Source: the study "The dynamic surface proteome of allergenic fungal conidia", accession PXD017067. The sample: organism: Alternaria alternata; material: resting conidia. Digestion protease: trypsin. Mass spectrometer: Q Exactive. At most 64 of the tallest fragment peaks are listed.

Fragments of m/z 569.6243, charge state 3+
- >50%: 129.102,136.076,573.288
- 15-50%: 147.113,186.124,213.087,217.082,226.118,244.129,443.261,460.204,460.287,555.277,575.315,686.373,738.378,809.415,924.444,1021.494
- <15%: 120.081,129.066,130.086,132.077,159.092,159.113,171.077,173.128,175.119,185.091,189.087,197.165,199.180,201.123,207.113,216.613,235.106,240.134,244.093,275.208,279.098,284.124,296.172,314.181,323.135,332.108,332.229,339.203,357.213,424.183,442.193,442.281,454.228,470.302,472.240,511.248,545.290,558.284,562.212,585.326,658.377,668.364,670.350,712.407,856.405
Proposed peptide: TDDKIIPDAYDQGKK
Estimated probability: 0.99
Formula: C74H119N19O27
Theoretical neutral mass: 1705.8523 Da
Mass error: -0.7 ppm
Intensity explained: 79%
Bonds covered: 13 of 14
Protein: Catalase-peroxidase (katG, A0A177E2R1)
Location: 370-384
Observed mass: 1705.851 Da
Fragment matches:
129.10,y1-H2O
130.09,y1-NH3
136.08,imm(Y)
147.11,y1
185.09,internal-PD-CO
186.12,internal-GK
189.09,a2
207.11,internal-AY-CO
213.09,internal-PD
217.08,b2
235.11,internal-AY
244.09,internal-DQ
244.13,internal-DK
275.21,y2
279.10,internal-YD
284.12,internal-PDA
314.18,internal-QGK
332.11,b3
332.23,y3
357.21,internal-DKI
442.19,b4-H2O
443.26,y4-NH3
460.20,b4
460.29,y4
472.24,internal-DDKI
511.25,y9++
545.29,a5
555.28,b5-H2O
558.28,y5-NH3
562.21,internal-PDAYD
573.29,b5
575.32,y5
658.38,a6
668.36,b6-H2O
686.37,b6
738.38,y6
809.42,y7
924.44,y8
1021.49,y9